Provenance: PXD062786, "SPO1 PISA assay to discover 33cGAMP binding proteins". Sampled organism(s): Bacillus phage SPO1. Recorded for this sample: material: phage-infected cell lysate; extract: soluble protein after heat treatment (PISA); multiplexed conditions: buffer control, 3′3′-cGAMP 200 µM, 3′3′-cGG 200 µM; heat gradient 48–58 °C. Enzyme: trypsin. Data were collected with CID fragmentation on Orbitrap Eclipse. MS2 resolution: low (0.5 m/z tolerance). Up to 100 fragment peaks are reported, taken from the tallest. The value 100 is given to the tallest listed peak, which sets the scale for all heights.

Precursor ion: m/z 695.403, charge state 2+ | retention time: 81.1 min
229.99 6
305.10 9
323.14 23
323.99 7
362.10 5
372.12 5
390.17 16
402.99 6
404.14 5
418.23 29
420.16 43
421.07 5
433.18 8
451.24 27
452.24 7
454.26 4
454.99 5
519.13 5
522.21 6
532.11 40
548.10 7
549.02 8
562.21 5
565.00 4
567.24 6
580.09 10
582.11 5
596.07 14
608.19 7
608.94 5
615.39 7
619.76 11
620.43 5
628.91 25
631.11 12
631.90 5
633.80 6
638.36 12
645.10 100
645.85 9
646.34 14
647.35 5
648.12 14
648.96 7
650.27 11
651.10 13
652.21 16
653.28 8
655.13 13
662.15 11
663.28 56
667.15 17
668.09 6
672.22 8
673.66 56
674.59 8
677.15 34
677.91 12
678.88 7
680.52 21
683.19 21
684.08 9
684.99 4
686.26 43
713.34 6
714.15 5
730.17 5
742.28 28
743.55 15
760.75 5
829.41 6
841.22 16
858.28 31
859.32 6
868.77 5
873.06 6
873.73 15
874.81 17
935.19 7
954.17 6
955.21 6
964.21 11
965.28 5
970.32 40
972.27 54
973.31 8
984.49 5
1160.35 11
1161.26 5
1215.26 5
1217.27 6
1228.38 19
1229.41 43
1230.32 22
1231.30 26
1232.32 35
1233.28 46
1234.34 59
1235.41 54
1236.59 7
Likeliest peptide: (+304.21)-INPIVEGSTR, 99%
Mods: a TMTpro tag on the N-terminus
Intensity explained: 26%
Identified fragments:
a1 390.17
y4-NH3 402.99
b1 418.23
y4 420.16
y4 isotope 421.07
b2 532.11
y5 549.02
y6-NH3 631.11
y6 648.12
y6 isotope 648.96
p-H2O++ 686.26
b4 742.28
b5 or y8-NH3 841.22
y8 858.28
y8 isotope 859.32
b6 970.32
y9 972.27
y9 isotope 973.31